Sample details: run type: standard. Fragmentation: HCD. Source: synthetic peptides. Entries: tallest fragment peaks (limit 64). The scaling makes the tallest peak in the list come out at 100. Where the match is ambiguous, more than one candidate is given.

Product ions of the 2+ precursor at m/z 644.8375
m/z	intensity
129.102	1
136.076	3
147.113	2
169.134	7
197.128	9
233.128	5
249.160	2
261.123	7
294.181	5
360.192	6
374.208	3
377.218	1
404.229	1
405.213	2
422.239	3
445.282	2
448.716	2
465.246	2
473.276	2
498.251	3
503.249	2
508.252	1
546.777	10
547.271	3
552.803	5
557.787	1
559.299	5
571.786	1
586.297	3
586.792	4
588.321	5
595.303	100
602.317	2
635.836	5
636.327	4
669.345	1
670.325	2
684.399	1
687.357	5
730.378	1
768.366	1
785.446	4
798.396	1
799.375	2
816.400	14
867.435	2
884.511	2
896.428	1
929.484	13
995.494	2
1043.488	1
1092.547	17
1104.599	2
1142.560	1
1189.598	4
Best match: VPYIEQHQFK
How sure: 99%
PTMs: none
Elemental formula: C61H89N15O16
Precursor error: -0.6 ppm
Share of listed intensity explained: 89%
Cleavages seen: 9 of 9
Ion assignments: [(129.10, "y1-H2O"), (136.08, "immonium Y"), (147.11, "y1"), (169.13, "a2"), (197.13, "b2"), (233.13, "internal-PY-CO"), (261.12, "internal-PY"), (294.18, "y2"), (360.19, "b3"), (374.21, "internal-PYI"), (404.23, "y3-H2O"), (405.21, "y3-NH3"), (422.24, "y3"), (445.28, "a4"), (465.25, "y7²⁺"), (473.28, "b4"), (498.25, "b8²⁺"), (503.25, "internal-PYIE"), (508.25, "internal-IEQH"), (546.78, "y8²⁺"), (559.30, "y4"), (571.79, "b9²⁺"), (586.30, "y9-H2O²⁺"), (586.79, "y9-NH3²⁺"), (595.30, "y9²⁺"), (602.32, "b5"), (635.84, "precursor-H2O²⁺"), (636.33, "precursor-NH3²⁺"), (670.33, "y5-NH3"), (687.36, "y5"), (730.38, "b6"), (768.37, "internal-PYIEQH"), (798.40, "y6-H2O"), (799.38, "y6-NH3"), (816.40, "y6"), (867.44, "b7"), (929.48, "y7"), (995.49, "b8"), (1092.55, "y8"), (1142.56, "b9"), (1189.60, "y9")]